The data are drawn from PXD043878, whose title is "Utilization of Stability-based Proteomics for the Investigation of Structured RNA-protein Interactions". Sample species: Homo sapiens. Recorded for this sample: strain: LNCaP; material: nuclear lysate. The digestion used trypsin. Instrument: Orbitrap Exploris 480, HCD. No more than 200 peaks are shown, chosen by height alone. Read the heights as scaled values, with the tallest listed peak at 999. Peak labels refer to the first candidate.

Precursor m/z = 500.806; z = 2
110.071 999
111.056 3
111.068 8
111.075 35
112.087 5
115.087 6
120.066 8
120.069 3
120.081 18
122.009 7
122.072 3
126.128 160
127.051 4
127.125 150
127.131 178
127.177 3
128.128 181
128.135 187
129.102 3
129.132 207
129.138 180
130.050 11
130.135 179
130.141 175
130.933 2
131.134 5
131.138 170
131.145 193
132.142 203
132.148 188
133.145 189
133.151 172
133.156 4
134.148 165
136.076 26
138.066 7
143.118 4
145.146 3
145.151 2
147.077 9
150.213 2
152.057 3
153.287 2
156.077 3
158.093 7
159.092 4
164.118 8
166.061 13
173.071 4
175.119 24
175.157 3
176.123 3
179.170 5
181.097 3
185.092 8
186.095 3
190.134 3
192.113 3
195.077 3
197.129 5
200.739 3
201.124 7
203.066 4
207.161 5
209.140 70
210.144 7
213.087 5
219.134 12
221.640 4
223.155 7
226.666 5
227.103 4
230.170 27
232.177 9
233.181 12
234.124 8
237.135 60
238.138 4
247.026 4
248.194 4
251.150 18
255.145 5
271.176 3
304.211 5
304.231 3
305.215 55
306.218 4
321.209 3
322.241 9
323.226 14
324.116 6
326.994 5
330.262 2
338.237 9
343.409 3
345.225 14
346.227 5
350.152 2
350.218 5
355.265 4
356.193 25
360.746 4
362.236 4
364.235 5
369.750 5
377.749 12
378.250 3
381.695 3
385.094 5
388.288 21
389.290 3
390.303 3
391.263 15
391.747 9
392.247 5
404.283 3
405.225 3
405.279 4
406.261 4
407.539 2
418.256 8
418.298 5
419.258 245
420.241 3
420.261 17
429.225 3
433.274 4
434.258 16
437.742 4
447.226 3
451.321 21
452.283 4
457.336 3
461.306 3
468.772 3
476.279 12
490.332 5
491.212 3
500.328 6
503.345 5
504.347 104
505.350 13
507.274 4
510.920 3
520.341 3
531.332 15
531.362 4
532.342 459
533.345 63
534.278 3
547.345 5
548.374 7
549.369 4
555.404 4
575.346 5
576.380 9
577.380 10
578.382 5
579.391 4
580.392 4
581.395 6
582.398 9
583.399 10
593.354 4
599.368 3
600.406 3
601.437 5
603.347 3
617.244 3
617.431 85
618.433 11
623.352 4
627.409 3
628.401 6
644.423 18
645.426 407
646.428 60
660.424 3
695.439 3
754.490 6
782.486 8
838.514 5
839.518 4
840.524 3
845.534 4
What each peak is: -
Sequence: no peptide assigned
Neutral mass: 999.597 Da